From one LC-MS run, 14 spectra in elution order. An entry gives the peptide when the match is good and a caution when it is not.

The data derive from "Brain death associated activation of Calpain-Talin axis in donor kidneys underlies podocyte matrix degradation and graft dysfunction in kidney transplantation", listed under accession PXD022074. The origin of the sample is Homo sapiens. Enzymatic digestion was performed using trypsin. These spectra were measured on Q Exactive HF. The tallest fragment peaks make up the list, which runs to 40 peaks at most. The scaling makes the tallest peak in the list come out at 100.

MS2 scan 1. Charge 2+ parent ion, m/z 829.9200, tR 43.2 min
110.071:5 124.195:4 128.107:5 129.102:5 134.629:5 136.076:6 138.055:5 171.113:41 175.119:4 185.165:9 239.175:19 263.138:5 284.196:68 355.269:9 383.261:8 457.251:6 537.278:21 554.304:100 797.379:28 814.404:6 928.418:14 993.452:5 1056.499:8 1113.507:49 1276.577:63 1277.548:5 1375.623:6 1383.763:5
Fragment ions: no ion series assigned
ID: unknown

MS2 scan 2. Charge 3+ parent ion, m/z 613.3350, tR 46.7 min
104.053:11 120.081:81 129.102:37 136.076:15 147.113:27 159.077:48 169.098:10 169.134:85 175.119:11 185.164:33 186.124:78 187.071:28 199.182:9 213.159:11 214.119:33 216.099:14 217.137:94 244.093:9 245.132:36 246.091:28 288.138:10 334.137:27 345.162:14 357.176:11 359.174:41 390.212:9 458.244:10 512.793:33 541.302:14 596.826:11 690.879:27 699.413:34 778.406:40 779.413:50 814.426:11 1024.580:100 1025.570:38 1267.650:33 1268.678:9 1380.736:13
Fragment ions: 104.05 [imm(M)] | 129.10 [y1-18] | 147.11 [y1] | 217.14 [a2] | 245.13 [b2] | 345.16 [int(MNV)] | 357.18 [int(IGE(+57.02))] | 359.17 [b3] | 458.24 [b4] | 512.79 [y9^2+] | 596.83 [y10-18^2+] | 690.88 [y12^2+] | 699.41 [y6] | 1024.58 [y9] | 1380.74 [y12]
ID: IMNVIGE(+57.02)PIDERGPIK
P(correct): 40%

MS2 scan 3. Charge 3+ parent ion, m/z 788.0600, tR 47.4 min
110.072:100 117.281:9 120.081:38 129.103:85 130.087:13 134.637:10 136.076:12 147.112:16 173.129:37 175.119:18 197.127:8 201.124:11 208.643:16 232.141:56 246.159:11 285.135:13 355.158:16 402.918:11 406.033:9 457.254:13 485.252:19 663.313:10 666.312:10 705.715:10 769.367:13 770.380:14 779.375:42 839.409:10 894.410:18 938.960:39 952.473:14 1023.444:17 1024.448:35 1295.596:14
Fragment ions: 110.07 [imm(H)] | 120.08 [imm(F)] | 136.08 [imm(Y)] | 173.13 [a2] | 175.12 [y1] | 201.12 [b2] | 246.16 [y2] | 285.14 [int(FH)] | 457.25 [a4] | 485.25 [b4] | 779.38 [y7] | 839.41 [b7] | 894.41 [y8] | 952.47 [b8] | 1023.44 [y9] | 1024.45 [y9 isotope] | 1295.60 [y12]
ID: SLFHPEQLLSGKEDAANNYAR via the M+2 peak
P(correct): 80%
Competing matches: SLFHPEQ(+0.98)LLSGKEDAANNYAR via the M+1 peak (prob. 15%)
Deamidation and a 13C precursor both add about 1 Da.
Taxon: Homo sapiens

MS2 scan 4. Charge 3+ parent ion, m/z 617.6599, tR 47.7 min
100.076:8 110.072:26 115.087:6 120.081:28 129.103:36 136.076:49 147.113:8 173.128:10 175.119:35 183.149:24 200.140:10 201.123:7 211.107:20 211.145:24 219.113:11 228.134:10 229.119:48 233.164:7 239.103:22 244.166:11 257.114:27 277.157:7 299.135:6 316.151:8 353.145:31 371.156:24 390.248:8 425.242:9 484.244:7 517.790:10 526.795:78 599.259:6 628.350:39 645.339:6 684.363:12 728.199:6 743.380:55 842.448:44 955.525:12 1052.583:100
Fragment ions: 110.07 [imm(H)] | 173.13 [int(SL-28)] | 175.12 [y1] | 183.15 [int(LP-28)] | 200.14 [int(NL-28)] | 201.12 [int(SL)] | 211.15 [int(LP)] | 228.13 [int(NL)] | 229.12 [a2] | 239.10 [b2-18] | 257.11 [b2] | 316.15 [int(LDS)] | 353.15 [b3-18] | 371.16 [b3] | 390.25 [y3] | 425.24 [int(PLVD)] | 484.24 [b4] | 517.79 [y9-18^2+] | 526.80 [y9^2+] | 599.26 [b5] | 628.35 [y5] | 684.36 [y12^2+] | 743.38 [y6] | 842.45 [y7] | 955.53 [y8] | 1052.58 [y9]
ID: (+26.02)-ETNLDSLPLVDTHSKR
P(correct): 90%
PTMs: an acetaldehyde adduct on the N-terminus | Monoisotopic mass: 1849.9534 Da | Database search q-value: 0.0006 | Taxon: Homo sapiens

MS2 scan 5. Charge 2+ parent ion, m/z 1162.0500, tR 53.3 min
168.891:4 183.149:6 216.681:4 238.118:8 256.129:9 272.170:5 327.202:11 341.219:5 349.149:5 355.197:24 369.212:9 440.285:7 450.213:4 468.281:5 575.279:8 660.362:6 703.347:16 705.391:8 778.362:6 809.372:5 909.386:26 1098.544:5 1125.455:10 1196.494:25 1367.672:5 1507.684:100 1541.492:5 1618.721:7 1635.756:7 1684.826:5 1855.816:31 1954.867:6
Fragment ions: 183.15 [a2] | 238.12 [int(PSA-18)] | 256.13 [int(PSA)] | 341.22 [a4] | 349.15 [int(GYQ)] | 355.20 [int(PSAV)] | 369.21 [b4] | 440.29 [a5] | 468.28 [b5] | 575.28 [int(PSAVGY)] | 778.36 [y6] | 809.37 [y14-18^2+] | 909.39 [y7] | 1125.46 [y9] | 1196.49 [y10] | 1507.68 [y13] | 1618.72 [y14-17] | 1635.76 [y14] | 1855.82 [y16] | 1954.87 [y17]
ID: IPSAVGYQPTLATDMGTM(+57.02)QER
P(correct): 20%
Competing matches: IPSAVGYQPTLATDMGTMQE(+57.02)R (prob. 15%)
The site of the modification is ambiguous.

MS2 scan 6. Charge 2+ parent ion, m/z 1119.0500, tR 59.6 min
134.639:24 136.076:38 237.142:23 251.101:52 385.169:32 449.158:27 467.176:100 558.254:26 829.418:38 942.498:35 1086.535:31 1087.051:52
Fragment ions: 136.08 [imm(Y)] | 251.10 [b2] | 449.16 [b4-18] | 467.18 [b4] | 558.25 [y4] | 829.42 [y7] | 942.50 [y8]
ID: YSTDVSVDEVKALASLM(+15.99)TYK via the M+1 peak
P(correct): 90%
PTMs: oxidation on M17 | Monoisotopic mass: 2235.0981 Da | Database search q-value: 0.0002

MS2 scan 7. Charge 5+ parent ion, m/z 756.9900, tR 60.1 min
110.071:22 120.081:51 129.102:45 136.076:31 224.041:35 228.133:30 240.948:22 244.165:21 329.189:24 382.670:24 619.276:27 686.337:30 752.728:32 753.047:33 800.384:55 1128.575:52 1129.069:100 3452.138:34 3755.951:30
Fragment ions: 110.07 [imm(H)] | 120.08 [imm(F)] | 136.08 [imm(Y)] | 228.13 [b2] | 329.19 [y3] | 686.34 [y6] | 752.73 [y19^3+] | 800.38 [y7] | 1128.58 [y19^2+] | 1129.07 [y19^2+ isotope]
ID: INNWLNHANYGLIPEDRTQLKEFVLNDELPGR via the M+2 peak
P(correct): 15%
Competing matches: INN(+0.98)WLNHANYGLIPEDRTQLKEFVLNDELPGR via the M+1 peak (prob. 15%); INNWLN(+0.98)HANYGLIPEDRTQLKEFVLNDELPGR via the M+1 peak (prob. 10%); INNWLNHAN(+0.98)YGLIPEDRTQLKEFVLNDELPGR via the M+1 peak (prob. 10%)
Deamidation and a 13C precursor both add about 1 Da.

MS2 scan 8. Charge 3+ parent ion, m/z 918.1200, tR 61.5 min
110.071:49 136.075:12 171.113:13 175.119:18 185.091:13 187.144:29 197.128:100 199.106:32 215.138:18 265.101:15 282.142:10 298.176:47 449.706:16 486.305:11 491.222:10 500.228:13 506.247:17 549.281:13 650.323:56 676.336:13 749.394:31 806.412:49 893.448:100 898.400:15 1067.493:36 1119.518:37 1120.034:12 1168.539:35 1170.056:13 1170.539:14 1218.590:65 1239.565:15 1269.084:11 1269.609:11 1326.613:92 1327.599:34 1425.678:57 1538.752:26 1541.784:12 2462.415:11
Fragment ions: 110.07 [imm(H)] | 136.08 [imm(Y)] | 171.11 [int(TP-28)] | 175.12 [y1] | 187.14 [a2] | 197.13 [b2-18] | 199.11 [int(TP)] | 215.14 [b2] | 298.18 [b3-18] | 549.28 [y4] | 650.32 [y5] | 749.39 [y6] | 806.41 [y7] | 893.45 [y8] | 1120.03 [y20^2+] | 1170.54 [y21^2+] | 1269.61 [y23^2+] | 1327.60 [y12]
ID: LTTPTYGDLNHLVS(+27.99)ATM(+15.99)SGVTTC(+57.02)LR
P(correct): 30%
Competing matches: LTTPTYGDLNHLVSAT(+27.99)M(+15.99)SGVTTC(+57.02)LR (prob. 10%)
The site of the modification is ambiguous.

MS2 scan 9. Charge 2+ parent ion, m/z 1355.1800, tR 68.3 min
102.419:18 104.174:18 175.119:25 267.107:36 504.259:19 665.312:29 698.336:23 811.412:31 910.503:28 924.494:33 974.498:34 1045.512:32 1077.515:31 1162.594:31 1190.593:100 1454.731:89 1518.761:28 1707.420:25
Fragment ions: 267.11 [b2] | 665.31 [y5] | 974.50 [y8] | 1045.51 [y17^2+] | 1077.52 [b10] | 1162.59 [a11] | 1190.59 [b11] | 1518.76 [y12]
ID: HEPVGVC(+57.02)GQIIPWNFPLVM(+15.99)QGWK via the M+1 peak
P(correct): 75%
Competing matches: HEPVGVC(+57.02)GQIIPWNFPLVMQGW(+15.99)K via the M+1 peak (prob. 15%)
The site of the modification is ambiguous.
Taxon: Homo sapiens

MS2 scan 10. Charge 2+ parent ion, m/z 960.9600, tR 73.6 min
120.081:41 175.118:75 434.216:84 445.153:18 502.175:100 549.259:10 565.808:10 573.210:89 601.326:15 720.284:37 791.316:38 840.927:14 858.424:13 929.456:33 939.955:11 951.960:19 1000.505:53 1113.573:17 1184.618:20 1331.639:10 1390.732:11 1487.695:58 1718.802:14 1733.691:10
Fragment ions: 120.08 [imm(F)] | 175.12 [y1] | 434.22 [y3] | 445.15 [b4] | 502.18 [b5] | 565.81 [y10^2+] | 573.21 [b6] | 601.33 [y11^2+] | 720.28 [b7] | 791.32 [b8] | 840.93 [y16^2+] | 858.42 [y7-17] | 929.46 [y8-17] | 951.96 [parent-18^2+] | 1000.51 [y9-17] | 1113.57 [y10-17] | 1184.62 [y11-17] | 1487.70 [b15]
ID: C(+39.99)PFGGAFALAAGLRDC(+57.02)VR
P(correct): 40%

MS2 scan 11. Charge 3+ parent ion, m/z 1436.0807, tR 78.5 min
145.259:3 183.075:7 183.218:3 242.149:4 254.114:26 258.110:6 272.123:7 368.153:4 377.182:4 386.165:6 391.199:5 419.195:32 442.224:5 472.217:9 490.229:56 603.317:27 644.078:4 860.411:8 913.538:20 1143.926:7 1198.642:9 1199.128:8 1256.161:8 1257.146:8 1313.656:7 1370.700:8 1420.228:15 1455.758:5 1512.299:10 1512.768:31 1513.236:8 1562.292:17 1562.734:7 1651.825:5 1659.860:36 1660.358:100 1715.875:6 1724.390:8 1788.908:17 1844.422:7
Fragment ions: 183.08 [b2-18] | 242.15 [int(LQ)] | 254.11 [b3-18] | 258.11 [int(QE)] | 272.12 [b3] | 368.15 [int(QEQ-18)] | 377.18 [int(SAFA)] | 386.17 [int(QEQ)] | 391.20 [a4] | 419.20 [b4] | 472.22 [b5-18] | 490.23 [b5] | 603.32 [b6] | 860.41 [b8] | 913.54 [y9] | 1198.64 [y21^2+] | 1256.16 [y22^2+] | 1313.66 [y23^2+] | 1512.30 [y27^2+] | 1659.86 [y30^2+] | 1660.36 [y30^2+ isotope] | 1788.91 [b32-17^2+]
ID: (+42.01)-ASAFALQEQPVVNAVIDDTTKEVVYRDYIDISVAVATPR
P(correct): 35%

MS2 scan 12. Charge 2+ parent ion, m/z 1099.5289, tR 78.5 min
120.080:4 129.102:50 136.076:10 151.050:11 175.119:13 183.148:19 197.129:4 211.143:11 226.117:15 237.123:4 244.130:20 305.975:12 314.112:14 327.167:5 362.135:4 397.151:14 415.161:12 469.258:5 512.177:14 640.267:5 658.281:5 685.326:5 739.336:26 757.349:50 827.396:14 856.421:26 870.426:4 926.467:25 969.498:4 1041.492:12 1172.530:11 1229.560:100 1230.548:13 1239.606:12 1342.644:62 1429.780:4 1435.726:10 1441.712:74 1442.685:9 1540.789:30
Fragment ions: no ion series assigned
ID: none found

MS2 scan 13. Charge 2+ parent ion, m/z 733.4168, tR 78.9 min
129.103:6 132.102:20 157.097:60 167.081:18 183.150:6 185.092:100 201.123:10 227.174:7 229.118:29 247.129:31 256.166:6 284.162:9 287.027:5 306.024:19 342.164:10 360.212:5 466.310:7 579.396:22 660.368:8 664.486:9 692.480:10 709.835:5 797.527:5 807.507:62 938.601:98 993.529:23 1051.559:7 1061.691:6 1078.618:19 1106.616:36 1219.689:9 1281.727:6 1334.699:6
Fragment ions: 132.10 [y1] | 157.10 [a2] | 167.08 [b2-18] | 185.09 [b2] | 227.17 [int(LL)] | 229.12 [y2-18] | 247.13 [y2] | 256.17 [a3] | 284.16 [b3] | 360.21 [y3] | 466.31 [int(PRVL)] | 579.40 [int(PRVLL)] | 692.48 [int(PRVLLL)] | 938.60 [y8] | 993.53 [b9] | 1078.62 [a10] | 1106.62 [b10] | 1219.69 [b11] | 1281.73 [y11]
ID: (+42.01)-AAVEDPRVLLLDL
P(correct): 80%

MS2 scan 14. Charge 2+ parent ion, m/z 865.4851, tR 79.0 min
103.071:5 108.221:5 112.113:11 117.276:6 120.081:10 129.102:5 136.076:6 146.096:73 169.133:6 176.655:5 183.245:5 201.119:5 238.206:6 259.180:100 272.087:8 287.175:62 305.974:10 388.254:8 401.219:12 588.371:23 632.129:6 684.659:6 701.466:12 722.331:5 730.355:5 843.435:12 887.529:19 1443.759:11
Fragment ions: 112.11 [a1] | 120.08 [imm(F)] | 129.10 [y1-18] | 259.18 [a2] | 287.18 [b2] | 388.25 [y4] | 401.22 [b3] | 588.37 [y6] | 701.47 [y7] | 730.36 [b6] | 843.44 [b7] | 887.53 [y8]
ID: (+26.02)-IFNTNNLWISLAAVK
P(correct): 90%
PTMs: an acetaldehyde adduct on the N-terminus | Monoisotopic mass: 1728.9563 Da | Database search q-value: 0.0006 | Taxon: Homo sapiens